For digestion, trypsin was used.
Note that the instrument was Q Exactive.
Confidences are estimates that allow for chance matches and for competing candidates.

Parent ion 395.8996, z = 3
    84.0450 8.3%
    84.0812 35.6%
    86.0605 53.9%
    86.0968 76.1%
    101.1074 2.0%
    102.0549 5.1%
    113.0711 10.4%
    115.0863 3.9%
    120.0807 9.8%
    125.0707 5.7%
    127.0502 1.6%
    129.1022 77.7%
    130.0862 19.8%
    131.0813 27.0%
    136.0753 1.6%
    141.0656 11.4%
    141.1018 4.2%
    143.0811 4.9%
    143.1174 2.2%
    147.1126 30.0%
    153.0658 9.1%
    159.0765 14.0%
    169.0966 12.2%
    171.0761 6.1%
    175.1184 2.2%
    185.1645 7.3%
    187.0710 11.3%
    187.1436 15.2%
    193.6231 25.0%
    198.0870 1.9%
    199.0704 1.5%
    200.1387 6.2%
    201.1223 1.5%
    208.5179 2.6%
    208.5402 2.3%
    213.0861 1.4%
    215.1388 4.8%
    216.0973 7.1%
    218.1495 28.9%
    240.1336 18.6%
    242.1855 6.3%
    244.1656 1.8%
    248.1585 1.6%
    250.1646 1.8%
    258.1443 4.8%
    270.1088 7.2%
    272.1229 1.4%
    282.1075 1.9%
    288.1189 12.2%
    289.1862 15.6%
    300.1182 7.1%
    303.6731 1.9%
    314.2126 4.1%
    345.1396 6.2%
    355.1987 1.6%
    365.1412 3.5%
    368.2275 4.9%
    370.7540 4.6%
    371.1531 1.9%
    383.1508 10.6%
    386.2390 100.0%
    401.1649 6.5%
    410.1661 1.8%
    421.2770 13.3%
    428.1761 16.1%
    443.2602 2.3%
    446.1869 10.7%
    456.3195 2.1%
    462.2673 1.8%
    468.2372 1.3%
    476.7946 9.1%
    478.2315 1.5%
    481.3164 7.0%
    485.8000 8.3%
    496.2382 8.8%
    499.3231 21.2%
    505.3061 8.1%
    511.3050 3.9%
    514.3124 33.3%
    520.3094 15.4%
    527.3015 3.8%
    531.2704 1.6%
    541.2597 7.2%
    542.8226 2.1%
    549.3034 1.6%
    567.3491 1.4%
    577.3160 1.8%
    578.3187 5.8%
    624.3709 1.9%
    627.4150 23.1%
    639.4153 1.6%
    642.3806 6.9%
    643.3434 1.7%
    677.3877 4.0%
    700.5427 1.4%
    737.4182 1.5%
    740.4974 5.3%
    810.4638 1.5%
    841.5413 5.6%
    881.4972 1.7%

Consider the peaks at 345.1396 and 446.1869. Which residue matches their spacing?
Observed difference: 101.0473. Matching residue: threonine (T). Residue mass: 101.0477.

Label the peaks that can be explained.
147.1126: y1
218.1495: y2
289.1862: y3
386.2390: y4
193.6231: y4^2
499.3231: y5
250.1646: y5^2
627.4150: y6
314.2126: y6^2
740.4974: y7
370.7540: y7^2
841.5413: y8
421.2770: y8^2
485.8000: y9^2
514.3124: y10^2
159.0765: b1
216.0973: b2
345.1396: b3
446.1869: b4
129.1022: y1-H2O
130.0862: y1-NH3
200.1387: y2-H2O
201.1223: y2-NH3
368.2275: y4-H2O
476.7946: y9-H2O^2
505.3061: y10-H2O^2
198.0870: b2-H2O
428.1761: b4-H2O
541.2597: b5-H2O
131.0813: a1
115.0863: int. AA-CO
141.1018: int. PA-CO
143.0811: int. AA
169.0966: int. PA
187.0710: int. GE
187.1436: int. TI-CO
215.1388: int. TI
240.1336: int. PAA
242.1855: int. IK
270.1088: int. GET-H2O
288.1189: int. GET
456.3195: int. TIKI
84.0450: E-H2O immonium
84.0812: K-NH3 immonium
86.0968: L/I immonium
101.1074: K immonium
102.0549: E immonium

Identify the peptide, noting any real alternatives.
  (+57.02)-TGETIKIPAAK	probable, 90%

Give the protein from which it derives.
Bacterial DNA-binding family protein (hupB, A0A081V8L5, Burkholderia cepacia), residues 65 to 75.